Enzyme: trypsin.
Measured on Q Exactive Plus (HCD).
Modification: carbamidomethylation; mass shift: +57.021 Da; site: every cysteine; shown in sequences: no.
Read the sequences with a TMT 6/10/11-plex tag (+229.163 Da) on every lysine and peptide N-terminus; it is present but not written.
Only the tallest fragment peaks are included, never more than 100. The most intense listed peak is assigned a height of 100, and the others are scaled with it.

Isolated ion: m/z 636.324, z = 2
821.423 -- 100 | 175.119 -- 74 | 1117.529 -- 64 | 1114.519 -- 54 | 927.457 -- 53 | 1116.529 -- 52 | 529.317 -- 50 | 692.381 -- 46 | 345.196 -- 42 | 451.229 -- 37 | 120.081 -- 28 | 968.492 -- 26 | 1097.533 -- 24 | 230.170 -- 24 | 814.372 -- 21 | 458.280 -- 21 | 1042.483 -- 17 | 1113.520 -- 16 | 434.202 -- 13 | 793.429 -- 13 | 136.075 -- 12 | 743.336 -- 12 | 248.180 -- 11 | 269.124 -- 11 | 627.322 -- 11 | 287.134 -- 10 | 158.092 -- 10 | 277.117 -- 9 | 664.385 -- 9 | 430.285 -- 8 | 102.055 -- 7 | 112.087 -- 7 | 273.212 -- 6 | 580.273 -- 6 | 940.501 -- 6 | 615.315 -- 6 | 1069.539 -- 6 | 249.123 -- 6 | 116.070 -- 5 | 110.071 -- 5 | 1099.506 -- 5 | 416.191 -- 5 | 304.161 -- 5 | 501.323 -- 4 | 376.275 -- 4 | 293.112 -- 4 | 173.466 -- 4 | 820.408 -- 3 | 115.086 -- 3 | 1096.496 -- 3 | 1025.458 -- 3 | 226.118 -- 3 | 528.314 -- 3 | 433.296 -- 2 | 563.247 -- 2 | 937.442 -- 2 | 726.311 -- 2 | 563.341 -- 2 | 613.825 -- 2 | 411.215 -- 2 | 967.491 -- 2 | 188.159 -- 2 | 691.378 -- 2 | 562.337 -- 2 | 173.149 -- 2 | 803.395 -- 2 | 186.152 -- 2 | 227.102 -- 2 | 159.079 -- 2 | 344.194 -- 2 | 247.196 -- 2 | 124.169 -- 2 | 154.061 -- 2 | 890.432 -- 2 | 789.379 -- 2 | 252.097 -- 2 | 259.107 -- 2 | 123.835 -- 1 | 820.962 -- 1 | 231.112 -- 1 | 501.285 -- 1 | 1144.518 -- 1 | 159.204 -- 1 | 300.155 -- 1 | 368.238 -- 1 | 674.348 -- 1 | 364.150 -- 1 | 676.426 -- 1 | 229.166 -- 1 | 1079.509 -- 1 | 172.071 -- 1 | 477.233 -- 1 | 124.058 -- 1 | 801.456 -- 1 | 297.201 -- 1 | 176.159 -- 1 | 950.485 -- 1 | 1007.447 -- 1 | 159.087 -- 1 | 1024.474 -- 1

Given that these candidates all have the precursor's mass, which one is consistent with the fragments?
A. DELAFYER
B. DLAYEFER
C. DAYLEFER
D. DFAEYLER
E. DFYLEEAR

Option: B; peptide: DLAYEFER.

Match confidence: secure
Peaks accounted for: 102.055 [immonium E] | 112.087 [immonium R-NH3] | 120.081 [immonium F] | 136.075 [immonium Y] | 158.092 [y1-NH3] | 175.119 [y1] | 230.170 [cleaved tag] | 249.123 [int(EF-CO)] | 259.107 [int(EF-H2O)] | 277.117 [int(EF)] | 287.134 [y2-NH3] | 293.112 [int(YE)] | 304.161 [y2] | 345.196 [b1] | 364.150 [int(AYE)] | 430.285 [a2] | 434.202 [y3-NH3] | 451.229 [y3] | 458.280 [b2] | 477.233 [int(LAYE)] | 501.323 [a3] | 529.317 [b3] | 563.247 [y4-NH3] | 580.273 [y4] | 627.322 [prec-H2O++] | 664.385 [a4] | 692.381 [b4] | 726.311 [y5-NH3] | 743.336 [y5] | 793.429 [a5] | 814.372 [y6] | 821.423 [b5] | 927.457 [y7] | 940.501 [a6] | 950.485 [b6-H2O] | 968.492 [b6] | 1069.539 [a7] | 1097.533 [b7]